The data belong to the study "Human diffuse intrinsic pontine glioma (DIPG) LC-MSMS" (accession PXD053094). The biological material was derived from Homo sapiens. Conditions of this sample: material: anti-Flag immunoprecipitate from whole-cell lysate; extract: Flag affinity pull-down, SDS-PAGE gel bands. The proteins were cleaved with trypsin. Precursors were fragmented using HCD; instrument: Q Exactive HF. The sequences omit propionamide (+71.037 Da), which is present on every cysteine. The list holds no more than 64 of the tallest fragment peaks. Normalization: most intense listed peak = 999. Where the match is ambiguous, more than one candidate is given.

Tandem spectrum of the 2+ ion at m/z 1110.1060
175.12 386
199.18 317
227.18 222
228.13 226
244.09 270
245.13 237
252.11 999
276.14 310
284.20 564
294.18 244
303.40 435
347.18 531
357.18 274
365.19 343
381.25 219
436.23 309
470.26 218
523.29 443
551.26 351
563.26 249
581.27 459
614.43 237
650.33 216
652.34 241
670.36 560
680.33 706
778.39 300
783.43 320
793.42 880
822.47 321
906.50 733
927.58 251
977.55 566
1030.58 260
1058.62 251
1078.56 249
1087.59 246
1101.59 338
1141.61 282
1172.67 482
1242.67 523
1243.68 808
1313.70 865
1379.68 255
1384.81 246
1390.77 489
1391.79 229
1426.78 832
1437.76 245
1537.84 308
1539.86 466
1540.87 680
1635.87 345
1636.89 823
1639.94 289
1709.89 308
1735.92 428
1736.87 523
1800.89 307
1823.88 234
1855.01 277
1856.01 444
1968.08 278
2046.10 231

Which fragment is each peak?
- y2 +FK, 294.18
- y4 +TQ, 523.29
- y5 +F, 670.36
- y6 +L, 783.43
- y9 +MNI, 1141.61
- y10 +T, 1242.67
- y11 +A, 1313.70
- y12 +L, 1426.78
- y13 +L, 1539.86
- y16 +SEV, 1855.01
- y17 +L, 1968.08
- b2 +HN, 252.11
- b3 +L, 365.19
- b5 +SE, 581.27
- b6 +V, 680.33
- b7 +L, 793.42
- b8 +L, 906.50
- b9 +A, 977.55
- y5-H2O, 652.34
- b3-H2O, 347.18
- b5-H2O, 563.26
- prec-NH3²⁺, 1101.59
- internal-LL-CO, 199.18
- internal-LL, 227.18
- internal-NL, 228.13
- internal-QF, 276.14
- y16 isotope, 1856.01

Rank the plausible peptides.
HNLSEVLLATMNILFTQFK, very high

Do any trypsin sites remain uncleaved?
Zero missed sites.